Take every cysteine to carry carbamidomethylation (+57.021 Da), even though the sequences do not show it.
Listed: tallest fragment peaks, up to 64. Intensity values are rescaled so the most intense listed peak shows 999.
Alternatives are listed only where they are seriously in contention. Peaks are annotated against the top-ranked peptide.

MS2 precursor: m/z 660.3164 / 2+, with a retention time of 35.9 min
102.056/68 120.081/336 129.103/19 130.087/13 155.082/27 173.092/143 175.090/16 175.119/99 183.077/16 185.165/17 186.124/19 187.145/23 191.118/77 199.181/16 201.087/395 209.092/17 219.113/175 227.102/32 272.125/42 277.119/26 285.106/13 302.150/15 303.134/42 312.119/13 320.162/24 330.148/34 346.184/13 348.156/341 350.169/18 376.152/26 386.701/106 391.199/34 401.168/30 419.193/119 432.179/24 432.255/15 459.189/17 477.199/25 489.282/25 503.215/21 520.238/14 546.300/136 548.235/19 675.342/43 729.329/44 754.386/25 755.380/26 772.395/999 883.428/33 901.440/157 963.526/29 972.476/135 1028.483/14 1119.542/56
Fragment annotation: {"y1 +R": 175.119, "y4 +GSL": 432.255, "y5 +G": 489.282, "y6 +G": 546.300, "y7 +E": 675.342, "y8 +P": 772.395, "y8²⁺": 386.701, "y9 +E": 901.440, "y10 +A": 972.476, "y11 +F": 1119.542, "b2 +AE": 201.087, "b3 +F": 348.156, "b4 +A": 419.193, "b5 +E": 548.235, "y8-H2O": 754.386, "y9-H2O": 883.428, "b2-H2O": 183.077, "b3-H2O": 330.148, "a2": 173.092, "a3": 320.162, "a4": 391.199, "a5": 520.238, "int(FA-CO)": 191.118, "int(EP-H2O)": 209.092, "int(FA)": 219.113, "int(EP)": 227.102, "int(EF)": 277.119, "int(EFAE)": 477.199, "E immonium": 102.056, "F immonium": 120.081}
Leading candidate: AEFAEPEGGGSLR
How sure: secure, 99%
Modifications: none
Elemental formula: C56H86N16O21
Mass error: +2.2 ppm
Matched intensity: 87%
Bond coverage: 9 of 12
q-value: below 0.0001
From protein: L-threonine dehydratase (ilvA, A1AZB5)
Residues: 202-214
Species: Paracoccus denitrificans
Measured neutral mass: 1318.618 Da
Order taken from the database: A1-E2, G10-L12

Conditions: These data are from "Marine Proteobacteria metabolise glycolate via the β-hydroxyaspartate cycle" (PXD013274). Origin (species): Paracoccus denitrificans PD1222. Sample details: strain: PD1222; material: cells; time: mid-exponential phase; extract: SDS lysate, tryptic peptides (SP3). Digestion of the proteins employed trypsin. These spectra were measured on Q Exactive.